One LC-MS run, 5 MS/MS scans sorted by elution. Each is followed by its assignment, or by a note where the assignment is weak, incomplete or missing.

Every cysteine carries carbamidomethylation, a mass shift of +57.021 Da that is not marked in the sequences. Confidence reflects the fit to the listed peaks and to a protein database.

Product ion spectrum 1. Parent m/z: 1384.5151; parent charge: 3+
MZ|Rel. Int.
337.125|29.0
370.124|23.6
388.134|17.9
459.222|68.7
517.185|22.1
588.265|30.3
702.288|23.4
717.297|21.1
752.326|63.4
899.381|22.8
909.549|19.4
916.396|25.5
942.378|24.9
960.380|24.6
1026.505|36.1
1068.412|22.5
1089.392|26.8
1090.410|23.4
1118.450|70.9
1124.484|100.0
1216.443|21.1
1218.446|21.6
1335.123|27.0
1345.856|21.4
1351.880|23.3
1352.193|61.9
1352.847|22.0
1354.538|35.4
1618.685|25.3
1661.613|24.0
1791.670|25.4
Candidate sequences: {"EEEEGEKEEEEGQEEEEEEEDEGAKSDQAEEGGS[+79.9663]EK": "high"}
Elemental formula: C158H240N41O88P
Labelled peaks: 1118.45 = y11-H3PO4, 459.22 = y5-H3PO4, 752.33 = y15-H3PO4++, 588.27 = y6-H3PO4, 1089.39 = b18++, 916.40 = y9-H3PO4, 1618.69 = y16-H3PO4, 942.38 = b8-H2O, 960.38 = b8, 1661.61 = b14, 370.12 = b3-H2O, 1351.88 = prec-H3PO4+++, 517.19 = b4, 1218.45 = b10, 1216.44 = y11, 717.30 = y7-H3PO4, 388.13 = b3

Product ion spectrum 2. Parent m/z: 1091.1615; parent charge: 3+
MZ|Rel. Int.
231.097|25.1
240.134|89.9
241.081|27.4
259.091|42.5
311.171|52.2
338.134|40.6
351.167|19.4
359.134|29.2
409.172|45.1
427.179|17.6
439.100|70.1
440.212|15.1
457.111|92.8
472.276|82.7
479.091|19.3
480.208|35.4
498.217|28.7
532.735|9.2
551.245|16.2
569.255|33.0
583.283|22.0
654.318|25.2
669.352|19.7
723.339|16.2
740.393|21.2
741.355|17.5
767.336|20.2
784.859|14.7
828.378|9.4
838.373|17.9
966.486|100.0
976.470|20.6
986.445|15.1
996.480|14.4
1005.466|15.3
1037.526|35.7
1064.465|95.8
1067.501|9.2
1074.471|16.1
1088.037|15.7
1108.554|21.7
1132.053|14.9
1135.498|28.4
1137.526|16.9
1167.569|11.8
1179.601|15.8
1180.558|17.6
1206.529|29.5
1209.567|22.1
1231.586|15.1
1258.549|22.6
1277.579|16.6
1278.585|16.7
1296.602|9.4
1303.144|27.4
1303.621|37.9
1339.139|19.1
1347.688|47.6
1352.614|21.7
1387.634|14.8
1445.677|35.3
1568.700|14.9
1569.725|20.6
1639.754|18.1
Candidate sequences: {"EEPAAAGSGAASPSAAEKDEPAAAAPEAGAS[+79.9663]PVEK": "high"}
Elemental formula: C133H212N37O57P
Labelled peaks: 966.49 = y10-H3PO4, 1064.47 = y10, 240.13 = int PAA, 472.28 = y4, 311.17 = int PAAA, 1347.69 = y15-H3PO4, 409.17 = b4-H2O, 259.09 = b2, 338.13 = b3-H2O, 1037.53 = y11-H3PO4, 480.21 = b5-H2O, 1445.68 = y15, 569.26 = b6, 1206.53 = y12, 498.22 = b5, 1135.50 = y11, 241.08 = b2-H2O, 1303.14 = y29-H3PO4++, 231.10 = a2, 1108.55 = y12-H3PO4, 740.39 = y8-H3PO4, 767.34 = y7, 669.35 = y7-H3PO4, 838.37 = y8, 427.18 = b4, 1180.56 = y24++, 1278.59 = y13 13C, 1277.58 = y13, 551.25 = b6-H2O, 723.34 = y15++, 1179.60 = y13-H3PO4, 1088.04 = y23-H3PO4++, 1387.63 = y30++, 532.74 = y10++

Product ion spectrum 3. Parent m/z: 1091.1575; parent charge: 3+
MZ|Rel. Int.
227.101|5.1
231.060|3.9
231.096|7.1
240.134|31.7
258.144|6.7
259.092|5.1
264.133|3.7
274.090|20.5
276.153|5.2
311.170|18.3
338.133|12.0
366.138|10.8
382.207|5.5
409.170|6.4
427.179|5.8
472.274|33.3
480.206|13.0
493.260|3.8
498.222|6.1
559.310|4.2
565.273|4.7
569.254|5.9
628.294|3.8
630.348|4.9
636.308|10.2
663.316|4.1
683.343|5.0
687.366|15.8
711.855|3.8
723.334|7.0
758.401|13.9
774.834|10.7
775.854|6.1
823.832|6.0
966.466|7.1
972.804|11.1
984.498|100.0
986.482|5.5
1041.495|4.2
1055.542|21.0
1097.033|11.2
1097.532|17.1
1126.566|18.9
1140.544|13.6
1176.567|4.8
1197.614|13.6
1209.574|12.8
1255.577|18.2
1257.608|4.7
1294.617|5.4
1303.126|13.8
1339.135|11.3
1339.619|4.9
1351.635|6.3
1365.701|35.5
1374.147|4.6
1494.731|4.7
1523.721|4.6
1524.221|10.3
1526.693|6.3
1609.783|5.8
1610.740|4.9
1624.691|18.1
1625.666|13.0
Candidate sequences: {"EEPAAAGS[+79.9663]GAASPSAAEKDEPAAAAPEAGASPVEK": "moderate", "EEPAAAGSGAAS[+79.9663]PSAAEKDEPAAAAPEAGASPVEK": "very low"}
Labelled peaks (top candidate): 984.50 = y10, 1365.70 = y15, 472.27 = y4, 240.13 = int PAA, 1055.54 = y11, 1126.57 = y12, 311.17 = int PAAA, 1097.53 = y23++ 13C, 687.37 = y7, 758.40 = y8, 1303.13 = y29-H3PO4++, 1197.61 = y13, 1140.54 = y24++, 480.21 = b5-H2O, 338.13 = b3-H2O, 1097.03 = y23++, 231.10 = a2, 258.14 = y2-H2O, 409.17 = b4-H2O, 1351.64 = b31-H3PO4++, 498.22 = b5, 569.25 = b6, 1609.78 = y17, 427.18 = b4, 382.21 = int PAAAA, 276.15 = y2, 227.10 = int EP, 259.09 = b2, 683.34 = y15++, 630.35 = y6, 1494.73 = y16, 1374.15 = y31-H3PO4++, 559.31 = y5

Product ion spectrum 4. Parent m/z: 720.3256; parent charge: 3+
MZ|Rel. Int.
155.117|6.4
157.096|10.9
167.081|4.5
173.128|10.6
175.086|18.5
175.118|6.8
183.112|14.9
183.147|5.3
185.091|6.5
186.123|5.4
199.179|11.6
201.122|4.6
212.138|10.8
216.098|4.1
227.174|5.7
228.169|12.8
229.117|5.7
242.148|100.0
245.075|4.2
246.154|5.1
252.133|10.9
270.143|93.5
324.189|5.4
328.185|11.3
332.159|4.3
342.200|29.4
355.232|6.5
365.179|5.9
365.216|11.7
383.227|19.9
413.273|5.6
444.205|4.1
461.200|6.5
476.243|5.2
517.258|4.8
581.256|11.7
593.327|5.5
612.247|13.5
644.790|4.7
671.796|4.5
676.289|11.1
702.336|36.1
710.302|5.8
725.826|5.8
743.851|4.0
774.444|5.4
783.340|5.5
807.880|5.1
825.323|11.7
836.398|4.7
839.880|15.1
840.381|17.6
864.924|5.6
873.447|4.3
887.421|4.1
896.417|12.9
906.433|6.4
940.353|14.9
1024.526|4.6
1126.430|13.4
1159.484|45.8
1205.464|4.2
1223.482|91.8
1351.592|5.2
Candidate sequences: {"S[+79.9663]SILLDVKPWDDETDM[+15.9949]AK": "low", "SS[+79.9663]ILLDVKPWDDETDM[+15.9949]AK": "low"}
Labelled peaks (top candidate): 270.14 = b3-H3PO4, 1223.48 = y10, 1159.48 = y10-CH4SO, 342.20 = int LLD, 383.23 = b4-H3PO4, 840.38 = b14++, 839.88 = y14++, 940.35 = y8, 612.25 = y10++, 1126.43 = y9, 896.42 = y15++, 228.17 = int VK, 581.26 = y5, 825.32 = y7, 199.18 = int IL-CO, 328.19 = int LDV, 676.29 = y11++, 365.18 = y3, 710.30 = y6, 725.83 = y12++, 227.17 = int IL, 229.12 = int LD, 783.34 = y13++, 1351.59 = y11, 807.88 = y14-CH4SO++, 517.26 = y5-CH4SO, 201.12 = y2-NH3, 1205.46 = y10-H2O, 245.08 = int DE, 887.42 = y15-H2O++

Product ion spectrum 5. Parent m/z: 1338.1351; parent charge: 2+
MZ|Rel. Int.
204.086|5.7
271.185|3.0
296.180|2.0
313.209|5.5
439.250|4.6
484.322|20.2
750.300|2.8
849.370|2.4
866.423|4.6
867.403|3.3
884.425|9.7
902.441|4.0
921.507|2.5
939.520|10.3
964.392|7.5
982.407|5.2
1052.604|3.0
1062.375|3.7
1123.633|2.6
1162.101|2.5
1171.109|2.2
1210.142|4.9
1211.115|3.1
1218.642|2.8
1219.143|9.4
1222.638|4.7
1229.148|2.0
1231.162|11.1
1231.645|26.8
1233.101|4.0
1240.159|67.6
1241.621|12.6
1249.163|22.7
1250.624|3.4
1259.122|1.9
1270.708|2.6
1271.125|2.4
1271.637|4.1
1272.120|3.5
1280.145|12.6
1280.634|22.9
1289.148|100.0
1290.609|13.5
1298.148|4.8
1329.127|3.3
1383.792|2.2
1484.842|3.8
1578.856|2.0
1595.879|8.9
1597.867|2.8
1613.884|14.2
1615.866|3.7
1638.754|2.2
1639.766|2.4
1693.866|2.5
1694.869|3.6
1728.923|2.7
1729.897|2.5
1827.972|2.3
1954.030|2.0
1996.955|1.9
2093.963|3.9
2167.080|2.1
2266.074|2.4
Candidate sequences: {"RRGS[+79.9663]S[+79.9663]GSVDETLFALPAASEPVIR": "low", "RRGS[+79.9663]SGS[+79.9663]VDETLFALPAASEPVIR": "low", "RRGSS[+79.9663]GS[+79.9663]VDETLFALPAASEPVIR": "very low"}
Labelled peaks (top candidate): 1289.15 = prec-H3PO4++, 484.32 = y4, 1613.88 = y15, 939.52 = y9, 1595.88 = y15-H2O, 964.39 = b9-H3PO4, 313.21 = b2, 439.25 = b4-H3PO4, 2093.96 = b20-H3PO4, 1484.84 = y14, 1062.38 = b9, 1329.13 = prec-H2O++, 1052.60 = y10, 750.30 = b7-H3PO4, 1728.92 = y16, 1123.63 = y11, 1270.71 = y12, 921.51 = y9-H2O, 1639.77 = b15-H3PO4 13C, 849.37 = b8-H3PO4, 1827.97 = y17, 1383.79 = y13, 1638.75 = b15-H3PO4, 1954.03 = y19-H2O, 296.18 = b2-NH3

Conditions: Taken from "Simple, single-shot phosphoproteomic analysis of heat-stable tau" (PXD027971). Organisms in this study: Macaca mulatta and Rattus norvegicus. Experimental condition: material: dorsolateral prefrontal cortex; time: 7 years of age; age group: young; extract: heat-stable fraction, TiO2 phosphopeptide enrichment. The peptides result from digestion with trypsin. The spectra were recorded on Q Exactive.